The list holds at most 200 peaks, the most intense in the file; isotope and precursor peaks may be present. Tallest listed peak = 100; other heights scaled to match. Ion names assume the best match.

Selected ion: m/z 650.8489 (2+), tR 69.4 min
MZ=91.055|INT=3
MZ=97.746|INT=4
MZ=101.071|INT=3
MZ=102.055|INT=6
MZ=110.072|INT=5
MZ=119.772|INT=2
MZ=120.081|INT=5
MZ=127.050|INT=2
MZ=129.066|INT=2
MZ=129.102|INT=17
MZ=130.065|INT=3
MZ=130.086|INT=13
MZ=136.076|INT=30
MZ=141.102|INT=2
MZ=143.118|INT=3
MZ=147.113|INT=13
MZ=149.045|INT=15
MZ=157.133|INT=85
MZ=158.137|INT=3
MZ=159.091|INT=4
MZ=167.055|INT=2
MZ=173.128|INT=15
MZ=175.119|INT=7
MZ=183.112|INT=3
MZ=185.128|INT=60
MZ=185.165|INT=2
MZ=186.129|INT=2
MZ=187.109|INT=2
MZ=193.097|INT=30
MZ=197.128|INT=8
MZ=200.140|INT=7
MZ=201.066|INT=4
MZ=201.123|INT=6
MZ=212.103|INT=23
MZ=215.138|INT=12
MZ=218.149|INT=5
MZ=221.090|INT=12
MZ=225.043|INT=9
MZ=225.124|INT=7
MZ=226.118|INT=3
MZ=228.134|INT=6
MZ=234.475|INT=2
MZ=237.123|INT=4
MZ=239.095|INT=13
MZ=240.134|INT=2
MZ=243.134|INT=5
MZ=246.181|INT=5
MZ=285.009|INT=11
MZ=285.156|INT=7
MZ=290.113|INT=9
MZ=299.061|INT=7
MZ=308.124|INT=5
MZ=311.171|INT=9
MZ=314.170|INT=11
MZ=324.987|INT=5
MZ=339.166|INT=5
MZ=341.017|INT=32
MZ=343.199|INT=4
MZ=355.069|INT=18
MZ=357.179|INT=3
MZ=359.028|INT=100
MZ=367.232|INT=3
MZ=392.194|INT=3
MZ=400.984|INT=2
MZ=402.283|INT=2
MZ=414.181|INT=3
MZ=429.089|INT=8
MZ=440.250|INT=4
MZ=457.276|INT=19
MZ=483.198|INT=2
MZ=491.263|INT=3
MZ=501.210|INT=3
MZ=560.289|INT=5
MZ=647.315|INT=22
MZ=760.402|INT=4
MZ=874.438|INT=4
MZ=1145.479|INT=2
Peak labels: 147.113 = y1, 246.181 = y2, 457.276 = y4, 560.289 = y5, 647.315 = y6, 760.402 = y7, 874.438 = y8, 185.128 = b2, 314.170 = b3, 129.102 = y1-H2O, 130.086 = y1-NH3, 343.199 = y3-NH3, 440.250 = y4-NH3, 157.133 = a2, 311.171 = internal-PNV, 339.166 = internal-ELN-H2O, 357.179 = internal-ELN, 414.181 = internal-CPNV, 102.055 = imm. E, 158.137 = a2 isotope
Sequence: ALELNISCPNVK
P(correct): 0.99
Formula: C56H97N15O18S | Precursor mass error: -1.9 ppm | Explained intensity: 37% | Bond coverage: 9 of 11 | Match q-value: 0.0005 | Source protein: Dihydroorotate dehydrogenase (pyrD, A0A0B6ARY0) | Stretches of unproven order: A1-L2, P9-N10

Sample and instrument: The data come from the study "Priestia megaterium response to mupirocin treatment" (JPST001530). Organism of origin: Priestia megaterium NBRC 15308 = ATCC 14581. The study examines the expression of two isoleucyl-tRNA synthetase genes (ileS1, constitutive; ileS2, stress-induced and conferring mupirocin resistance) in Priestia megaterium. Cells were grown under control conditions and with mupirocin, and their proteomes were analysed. Sample conditions: strain: NBRC 15308 (ATCC 14581). Protein digestion was performed with trypsin. The experiment used Q Exactive as its mass spectrometer.